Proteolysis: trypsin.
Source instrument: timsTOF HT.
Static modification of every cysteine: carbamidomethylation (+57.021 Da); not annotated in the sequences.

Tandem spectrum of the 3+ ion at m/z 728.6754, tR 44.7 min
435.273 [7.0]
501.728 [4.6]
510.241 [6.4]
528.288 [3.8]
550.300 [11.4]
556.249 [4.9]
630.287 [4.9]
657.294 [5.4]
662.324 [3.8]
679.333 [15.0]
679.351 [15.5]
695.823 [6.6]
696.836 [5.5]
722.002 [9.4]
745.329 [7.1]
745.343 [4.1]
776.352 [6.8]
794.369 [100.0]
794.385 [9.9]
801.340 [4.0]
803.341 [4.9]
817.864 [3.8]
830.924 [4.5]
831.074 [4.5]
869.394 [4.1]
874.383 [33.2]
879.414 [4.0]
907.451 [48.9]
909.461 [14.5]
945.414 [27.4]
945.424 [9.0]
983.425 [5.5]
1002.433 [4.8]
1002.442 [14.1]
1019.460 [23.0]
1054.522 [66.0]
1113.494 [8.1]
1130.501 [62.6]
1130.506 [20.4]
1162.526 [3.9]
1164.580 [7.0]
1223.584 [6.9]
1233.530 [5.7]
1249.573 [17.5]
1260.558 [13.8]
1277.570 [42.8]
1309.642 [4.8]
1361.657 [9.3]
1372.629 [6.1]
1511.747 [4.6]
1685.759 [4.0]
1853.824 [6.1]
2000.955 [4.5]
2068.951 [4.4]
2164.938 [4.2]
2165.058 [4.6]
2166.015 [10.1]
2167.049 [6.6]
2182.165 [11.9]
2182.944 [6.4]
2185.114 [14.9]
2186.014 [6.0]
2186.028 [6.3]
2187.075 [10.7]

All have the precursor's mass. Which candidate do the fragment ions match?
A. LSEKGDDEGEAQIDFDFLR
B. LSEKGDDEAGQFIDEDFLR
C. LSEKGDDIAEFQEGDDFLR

Option B. Matched b and y ion counts: 6 for A, 14 for B and 4 for C.

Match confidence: high
Fragment ions: 435.273 y3 | 501.728 b10^2 | 550.300 y4 | 630.287 b12-H2O^2 | 662.324 y5-NH3 | 695.823 b13^2 | 745.343 b7 | 776.352 y6-H2O | 794.369 y6 | 817.864 b15^2 | 874.383 b8 | 907.451 y7 | 945.414 b9 | 1002.442 b10 | 1054.522 y8 | 1130.501 b11 | 1164.580 y9-H2O | 1249.573 a12 | 1277.570 b12 | 1372.629 b13-H2O